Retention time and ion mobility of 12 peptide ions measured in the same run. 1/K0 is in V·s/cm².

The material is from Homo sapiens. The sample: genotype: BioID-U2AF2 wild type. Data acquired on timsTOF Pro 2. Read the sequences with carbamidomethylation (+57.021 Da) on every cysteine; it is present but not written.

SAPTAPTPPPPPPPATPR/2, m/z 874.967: 51.6 min, 1/K0 1.088
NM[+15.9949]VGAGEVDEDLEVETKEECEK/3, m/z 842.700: 56.1 min, 1/K0 1.066
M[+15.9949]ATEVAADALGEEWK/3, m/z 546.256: 65.5 min, 1/K0 0.884
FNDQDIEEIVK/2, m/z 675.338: 67.7 min, 1/K0 1.005
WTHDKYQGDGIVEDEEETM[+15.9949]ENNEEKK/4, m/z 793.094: 42.1 min, 1/K0 1.040
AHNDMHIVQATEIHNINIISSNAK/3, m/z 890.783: 60.9 min, 1/K0 1.134
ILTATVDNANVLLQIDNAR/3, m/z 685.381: 84.3 min, 1/K0 0.978
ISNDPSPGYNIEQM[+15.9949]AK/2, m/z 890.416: 48.0 min, 1/K0 1.101
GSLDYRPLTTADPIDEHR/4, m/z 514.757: 58.3 min, 1/K0 0.852
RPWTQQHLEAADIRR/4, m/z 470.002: 37.4 min, 1/K0 0.812
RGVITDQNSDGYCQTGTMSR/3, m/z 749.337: 39.8 min, 1/K0 0.925
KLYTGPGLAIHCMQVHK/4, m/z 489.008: 49.8 min, 1/K0 0.790